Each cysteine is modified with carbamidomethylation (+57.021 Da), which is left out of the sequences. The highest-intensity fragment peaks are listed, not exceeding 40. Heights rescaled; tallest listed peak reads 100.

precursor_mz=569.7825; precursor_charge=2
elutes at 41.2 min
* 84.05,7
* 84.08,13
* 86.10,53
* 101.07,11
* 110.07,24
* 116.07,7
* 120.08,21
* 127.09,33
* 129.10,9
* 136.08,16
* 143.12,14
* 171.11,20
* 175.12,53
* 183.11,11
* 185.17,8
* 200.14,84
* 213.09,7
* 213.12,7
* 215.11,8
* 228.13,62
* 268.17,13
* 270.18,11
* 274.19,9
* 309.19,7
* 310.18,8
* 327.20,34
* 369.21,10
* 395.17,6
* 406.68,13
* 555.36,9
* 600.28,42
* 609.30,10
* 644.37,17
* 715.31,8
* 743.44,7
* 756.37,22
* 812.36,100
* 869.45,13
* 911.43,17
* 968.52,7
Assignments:
175.12	y1
600.28	y4
715.31	y5
812.36	y6
406.68	y6++
911.43	y7
228.13	b2
327.20	b3
309.19	b3-H2O
310.18	b3-NH3
200.14	a2
213.09	PD internal
86.10	Imm-L/I
120.08	Imm-F
136.08	Imm-Y
Top candidate: NLVPDFYDR (confident, 99%)
Modifications: none; Chemical formula: C52H75N13O16; Bond coverage: 5 of 8; Protein: Trigger factor (tig, A0A0S4KS71); Position in protein: 69-77; Organism: Candidatus Nitrospira; Neutral mass: 1137.550 Da; Order not shown by the fragments: N1-L2, F6-D8

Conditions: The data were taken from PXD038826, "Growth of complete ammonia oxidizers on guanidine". The sample was obtained from Candidatus Nitrospira inopinata. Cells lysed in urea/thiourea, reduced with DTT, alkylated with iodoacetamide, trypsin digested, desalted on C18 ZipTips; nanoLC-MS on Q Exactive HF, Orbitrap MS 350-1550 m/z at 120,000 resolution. Proteolysis was carried out with trypsin. Instrument used: Q Exactive HF. Fragmentation used: HCD.